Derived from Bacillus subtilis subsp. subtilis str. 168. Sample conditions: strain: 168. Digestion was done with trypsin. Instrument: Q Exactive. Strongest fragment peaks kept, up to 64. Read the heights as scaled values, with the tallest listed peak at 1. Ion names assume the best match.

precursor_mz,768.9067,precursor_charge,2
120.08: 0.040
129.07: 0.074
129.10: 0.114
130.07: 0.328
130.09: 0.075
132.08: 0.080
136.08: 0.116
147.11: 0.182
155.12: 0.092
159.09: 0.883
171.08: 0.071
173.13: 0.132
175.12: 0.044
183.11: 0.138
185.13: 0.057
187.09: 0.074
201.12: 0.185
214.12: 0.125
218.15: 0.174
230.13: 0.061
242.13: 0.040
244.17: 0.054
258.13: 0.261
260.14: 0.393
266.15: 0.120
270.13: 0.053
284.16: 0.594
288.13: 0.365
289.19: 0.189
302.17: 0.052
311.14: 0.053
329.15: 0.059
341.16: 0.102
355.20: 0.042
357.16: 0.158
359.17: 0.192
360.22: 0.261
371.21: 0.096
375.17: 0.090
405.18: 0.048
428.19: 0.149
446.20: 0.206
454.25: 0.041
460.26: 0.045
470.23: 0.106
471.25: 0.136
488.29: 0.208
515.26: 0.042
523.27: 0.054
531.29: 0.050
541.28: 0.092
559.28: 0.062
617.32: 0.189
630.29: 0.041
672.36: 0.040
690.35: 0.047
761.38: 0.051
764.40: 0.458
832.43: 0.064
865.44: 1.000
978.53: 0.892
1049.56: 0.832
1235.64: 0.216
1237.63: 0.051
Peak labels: imm. F at 120.08; y1-H2O at 129.10; y1-NH3 at 130.09; y1 at 147.11; imm. W at 159.09; a2 at 173.13; b2-H2O at 183.11; internal AL at 185.13; b2 at 201.12; internal AAA at 214.12; y2 at 218.15; internal WA-CO at 230.13; internal WA at 258.13; internal TW-CO at 260.14; internal TW-H2O at 270.13; b3-H2O at 284.16; internal TW at 288.13; y3 at 289.19; b3 at 302.17; internal EQA-H2O at 311.14; internal EQA at 329.15; internal TWA-H2O at 341.16; internal STW-H2O at 357.16; internal TWA at 359.17; y4 at 360.22; internal WAL at 371.21; internal STW at 375.17; internal FEQ at 405.18; internal STWA at 446.20; y5-NH3 at 471.25; y5 at 488.29; b5-H2O at 541.28; y6 at 617.32; y7 at 764.40; y8 at 865.44; y9 at 978.53; y10 at 1049.56; y11 at 1235.64
Candidates, best first:
1. LSTWALTFEQAAAK, probability 99%
Modifications: none
Calculated monoisotopic mass: 1535.7984 Da
Mass error: +0.3 ppm
Intensity explained: 83%
Bonds covered: 12 of 13
Protein match: Pyruvate carboxylase (pyc, Q9KWU4)
Position in protein: 400-413
Precursor neutral mass: 1535.799 Da
Residues the ladder does not order: L1-S2